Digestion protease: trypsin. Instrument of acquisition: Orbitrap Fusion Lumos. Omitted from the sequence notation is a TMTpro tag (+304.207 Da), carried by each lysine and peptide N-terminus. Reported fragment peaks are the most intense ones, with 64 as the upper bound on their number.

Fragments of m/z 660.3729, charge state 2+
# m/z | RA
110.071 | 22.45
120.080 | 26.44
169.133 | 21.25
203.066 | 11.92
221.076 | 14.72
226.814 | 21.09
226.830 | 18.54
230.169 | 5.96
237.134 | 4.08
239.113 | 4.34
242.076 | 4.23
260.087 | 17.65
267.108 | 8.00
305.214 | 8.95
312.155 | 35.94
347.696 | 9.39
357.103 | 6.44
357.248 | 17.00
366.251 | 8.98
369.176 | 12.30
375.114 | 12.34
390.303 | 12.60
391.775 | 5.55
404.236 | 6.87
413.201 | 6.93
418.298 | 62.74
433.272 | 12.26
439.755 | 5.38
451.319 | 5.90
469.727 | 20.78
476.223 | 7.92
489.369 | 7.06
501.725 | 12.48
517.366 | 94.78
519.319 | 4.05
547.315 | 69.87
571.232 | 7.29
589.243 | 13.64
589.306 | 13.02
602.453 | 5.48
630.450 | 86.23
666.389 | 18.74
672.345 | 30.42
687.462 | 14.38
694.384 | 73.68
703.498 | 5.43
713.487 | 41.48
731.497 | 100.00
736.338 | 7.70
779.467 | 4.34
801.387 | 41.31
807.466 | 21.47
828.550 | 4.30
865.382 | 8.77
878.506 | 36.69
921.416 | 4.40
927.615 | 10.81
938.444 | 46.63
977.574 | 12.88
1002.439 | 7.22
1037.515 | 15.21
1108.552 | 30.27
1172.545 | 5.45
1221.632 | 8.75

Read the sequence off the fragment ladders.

The precursor ion (m/z 660.3729, charge 2+) has a neutral mass of 1318.731 Da.

Stepping through the b ions from the N-terminus, beginning from a proton (1.007):
b1 418.298: +417.291 = L/I with the terminal +304.21
b2 517.366: +99.068 = V
b3 630.450: +113.084 = L/I
b4 731.497: +101.047 = T
b5 828.550: +97.053 = P
b6 927.615: +99.065 = V
What is left from the last b ion to MH+ less water: 374.11 = a stretch that the mass alone does not identify

Combined: LVLTPV<gap 374.11>. These steps give only the mass of each gap. L stands for leucine or isoleucine, which have the same mass.

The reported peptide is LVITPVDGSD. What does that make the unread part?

The gap of 374.11 is DGSD, calculated 374.107.
The whole peptide comes to 1318.730 Da, against 1318.731 measured.

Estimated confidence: very strong
Fragment matches:
y2 221.076
y6 589.243
b1 418.298
b2 517.366
b3 630.450
b4 731.497
b5 828.550
b6 927.615
y2-H2O 203.066
y3-H2O 260.087
y4-H2O 375.114
y6-H2O 571.232
b4-H2O 713.487
a1 390.303
a2 489.369
a3 602.453
a4 703.498
int. PVD 312.155
int. PVDG 369.176
int. TPVD 413.201
tag ion 305.214